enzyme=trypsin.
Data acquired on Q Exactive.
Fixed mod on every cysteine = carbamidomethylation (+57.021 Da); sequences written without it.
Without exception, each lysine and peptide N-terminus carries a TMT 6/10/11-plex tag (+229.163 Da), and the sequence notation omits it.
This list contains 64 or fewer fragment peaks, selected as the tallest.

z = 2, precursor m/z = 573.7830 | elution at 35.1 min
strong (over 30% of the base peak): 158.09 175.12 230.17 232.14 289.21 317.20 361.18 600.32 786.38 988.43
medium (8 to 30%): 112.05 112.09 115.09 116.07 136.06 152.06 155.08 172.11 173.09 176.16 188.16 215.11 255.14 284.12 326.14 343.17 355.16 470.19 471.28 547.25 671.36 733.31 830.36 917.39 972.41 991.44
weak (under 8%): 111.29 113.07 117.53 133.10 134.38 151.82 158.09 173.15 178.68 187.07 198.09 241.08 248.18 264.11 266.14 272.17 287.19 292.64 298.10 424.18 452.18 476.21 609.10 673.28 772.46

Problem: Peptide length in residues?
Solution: The peptide is 9 residues long.

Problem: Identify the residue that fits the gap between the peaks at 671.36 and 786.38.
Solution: The interval measures 115.02 and matches aspartate (D), residue mass 115.03.

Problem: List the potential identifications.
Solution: SPGEADEGR, 0.99

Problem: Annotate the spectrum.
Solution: 112.09: imm(R-NH3), 155.08: PG internal, 158.09: y1-NH3, 175.12: y1, 187.07: GE internal, 215.11: y2-NH3, 230.17: cleaved tag, 232.14: y2, 284.12: PGE internal, 289.21: a1, 317.20: b1, 343.17: y3-H2O, 355.16: PGEA internal, 361.18: y3, 470.19: PGEAD internal, 471.28: b3, 476.21: y4, 547.25: y5, 600.32: b4, 671.36: b5, 733.31: y7, 786.38: b6, 830.36: y8

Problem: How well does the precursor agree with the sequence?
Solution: The theoretical value, m/z 573.7831, yields a relative error of -0.1 ppm.